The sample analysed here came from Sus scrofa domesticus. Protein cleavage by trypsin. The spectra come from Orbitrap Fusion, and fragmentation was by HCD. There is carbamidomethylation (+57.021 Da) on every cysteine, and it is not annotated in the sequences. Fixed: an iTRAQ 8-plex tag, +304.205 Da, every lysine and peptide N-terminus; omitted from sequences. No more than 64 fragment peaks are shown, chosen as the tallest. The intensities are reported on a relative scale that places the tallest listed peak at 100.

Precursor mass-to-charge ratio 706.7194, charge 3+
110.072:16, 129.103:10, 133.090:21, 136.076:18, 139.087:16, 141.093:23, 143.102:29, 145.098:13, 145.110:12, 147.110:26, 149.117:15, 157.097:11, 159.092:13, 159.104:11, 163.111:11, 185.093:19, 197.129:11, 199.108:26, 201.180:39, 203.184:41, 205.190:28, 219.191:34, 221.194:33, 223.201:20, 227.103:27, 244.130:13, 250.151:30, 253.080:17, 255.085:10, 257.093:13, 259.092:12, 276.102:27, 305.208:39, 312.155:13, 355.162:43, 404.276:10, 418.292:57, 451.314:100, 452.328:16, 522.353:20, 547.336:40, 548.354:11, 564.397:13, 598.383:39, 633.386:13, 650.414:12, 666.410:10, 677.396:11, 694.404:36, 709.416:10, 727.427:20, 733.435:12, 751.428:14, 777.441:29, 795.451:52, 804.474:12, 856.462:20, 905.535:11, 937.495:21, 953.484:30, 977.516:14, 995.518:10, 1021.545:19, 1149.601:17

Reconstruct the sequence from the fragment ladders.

The precursor m/z of 706.7194 at charge 3+ translates to a neutral mass of 2117.136 Da.

Here is the y series, read from the C-terminus and starting from water plus a proton (19.018):
y1 451.314: +432.296 = K(+304.21)
y2 598.383: +147.069 = F
y3 727.427: +129.044 = E
y4 856.462: +129.035 = E
Intact peptide (MH+) less the final y ion: 1261.68 = an unassigned stretch

b series read N-terminus first; origin at a proton (1.007):
b1 418.292: +417.285 = L/I with the terminal +304.21
b2 547.336: +129.044 = E
b3 694.404: +147.068 = F
b4 795.451: +101.047 = T
b6 1021.545: +226.094 = a gap that fits E + P (order open)
b7 1149.601: +128.056 = Q

Joining the ladders at b 1149.601 and y 856.462: 113.09 = L/I

From these steps alone: LEFT<226.094>QLEEFK. Leu and Ile weigh the same, so both are written L.

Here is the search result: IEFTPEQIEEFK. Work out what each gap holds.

- PE: calculated 226.095, observed 226.094
Its calculated mass is 2117.151 Da, and the precursor gives 2117.136.

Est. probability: 0.99
Interpreted peaks: 305.208: cleaved tag | 355.162: internal PEQ | 418.292: b1 | 451.314: y1 | 547.336: b2 | 598.383: y2 | 666.410: a3 | 694.404: b3 | 709.416: y3-H2O | 727.427: y3 | 777.441: b4-H2O | 795.451: b4 | 856.462: y4 | 1021.545: b6 | 1149.601: b7